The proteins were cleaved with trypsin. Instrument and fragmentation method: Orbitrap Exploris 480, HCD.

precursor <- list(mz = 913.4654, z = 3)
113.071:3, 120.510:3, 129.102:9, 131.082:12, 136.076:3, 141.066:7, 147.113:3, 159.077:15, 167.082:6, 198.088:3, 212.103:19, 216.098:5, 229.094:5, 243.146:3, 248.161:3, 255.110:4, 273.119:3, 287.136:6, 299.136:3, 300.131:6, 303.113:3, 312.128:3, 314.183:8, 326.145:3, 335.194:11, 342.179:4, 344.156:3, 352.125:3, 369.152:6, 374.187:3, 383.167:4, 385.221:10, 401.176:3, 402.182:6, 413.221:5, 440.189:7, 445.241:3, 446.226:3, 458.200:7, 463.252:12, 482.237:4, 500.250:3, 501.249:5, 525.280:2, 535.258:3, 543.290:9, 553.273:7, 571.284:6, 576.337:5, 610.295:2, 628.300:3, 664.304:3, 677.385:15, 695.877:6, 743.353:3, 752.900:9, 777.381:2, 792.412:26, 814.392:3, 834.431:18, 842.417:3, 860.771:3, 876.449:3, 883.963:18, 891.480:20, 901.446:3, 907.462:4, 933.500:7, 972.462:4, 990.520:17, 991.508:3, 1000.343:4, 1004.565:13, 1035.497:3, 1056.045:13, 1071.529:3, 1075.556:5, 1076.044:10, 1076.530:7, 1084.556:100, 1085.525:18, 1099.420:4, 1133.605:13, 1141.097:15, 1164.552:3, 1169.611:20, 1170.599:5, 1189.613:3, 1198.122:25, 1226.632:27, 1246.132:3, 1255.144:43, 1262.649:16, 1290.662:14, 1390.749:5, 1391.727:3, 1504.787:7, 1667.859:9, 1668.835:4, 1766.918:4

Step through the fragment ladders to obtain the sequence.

The precursor ion at m/z 913.4654 carries charge 3+, so its neutral mass is 2737.374 Da.

Stepping through the y ions from the C-terminus, beginning from water plus a proton (19.018):
y1 147.113: +128.095 = K
y2 248.161: +101.048 = T
y3 335.194: +87.033 = S
y4 463.252: +128.058 = Q
y5 576.337: +113.085 = L/I
y6 677.385: +101.048 = T
y7 792.412: +115.027 = D
y8 891.480: +99.068 = V
y9 1004.565: +113.085 = L/I
y10 1133.605: +129.040 = E
y11 1262.649: +129.044 = E
y12 1390.749: +128.100 = K
y13 1504.787: +114.038 = N
y14 1667.859: +163.072 = Y
y15 1766.918: +99.059 = V
Subtracting the last y ion from MH+: 971.46 = a gap of unknown composition

b ladder, read from the N-terminal end, beginning with a proton (1.007):
b2 159.077: +158.070 = maybe A + S, or G + T; order not shown
b ion 287.136: +128.059 = maybe Q, or A + G; order not shown
b ion 344.156: +57.020 = G
b ion 401.176: +57.020 = G
b ion 458.200: +57.024 = G
b ion 571.284: +113.084 = L/I
b ion 628.300: +57.016 = G
b ion 972.462: +344.162 = a gap of unknown composition
b ion 1071.529: +99.067 = V

Reading, N- to C-terminus: <158.070><128.059>GGGLG<344.162>VYNKEELVDTLQSTK (unresolved stretches are given as masses). L is written for L/I.

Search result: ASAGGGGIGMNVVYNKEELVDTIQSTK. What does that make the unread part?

158.070 Da is AS, whose residues add up to 158.069.
128.059 Da is AG, whose residues add up to 128.059.
344.162 Da is MNV, whose residues add up to 344.152.
Calculated mass 2737.359 Da; observed 2737.374 Da.

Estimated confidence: 99%
Peak assignments: y(1) = 147.113; y(2) = 248.161; y(3) = 335.194; y(4) = 463.252; y(5) = 576.337; y(6) = 677.385; y(7) = 792.412; y(8) = 891.480; y(9) = 1004.565; y(10) = 1133.605; y(11) = 1262.649; y(12) = 1390.749; y(12)^2+ = 695.877; y(13) = 1504.787; y(13)^2+ = 752.900; y(14) = 1667.859; y(14)^2+ = 834.431; y(15) = 1766.918; y(15)^2+ = 883.963; y(16)^2+ = 933.500; y(17)^2+ = 990.520; y(18)^2+ = 1056.045; y(19)^2+ = 1084.556; y(20)^2+ = 1141.097; y(21)^2+ = 1169.611; y(22)^2+ = 1198.122; y(23)^2+ = 1226.632; y(24)^2+ = 1255.144; y(25)^2+ = 1290.662; y(25)^3+ = 860.771; b(2) = 159.077; b(4) = 287.136; b(5) = 344.156; b(6) = 401.176; b(7) = 458.200; b(8) = 571.284; b(9) = 628.300; b(12) = 972.462; b(13) = 1071.529; y(1)-H2O = 129.102; y(4)-H2O = 445.241; y(4)-NH3 = 446.226; y(19)-H2O^2+ = 1075.556; y(19)-NH3^2+ = 1076.044; y(22)-NH3^2+ = 1189.613; b(2)-H2O = 141.066; b(3)-H2O = 212.103; b(5)-H2O = 326.145; b(6)-H2O = 383.167; b(7)-H2O = 440.189; b(8)-H2O = 553.273; b(9)-H2O = 610.295; a(2) = 131.082; a(8) = 543.290; p-H2O^3+ = 907.462; int QS-H2O = 198.088; int QS = 216.098; int GGGG = 229.094; int NK = 243.146; int SAGG = 273.119; int GMN = 303.113; int GMNV = 402.182; immonium Y = 136.076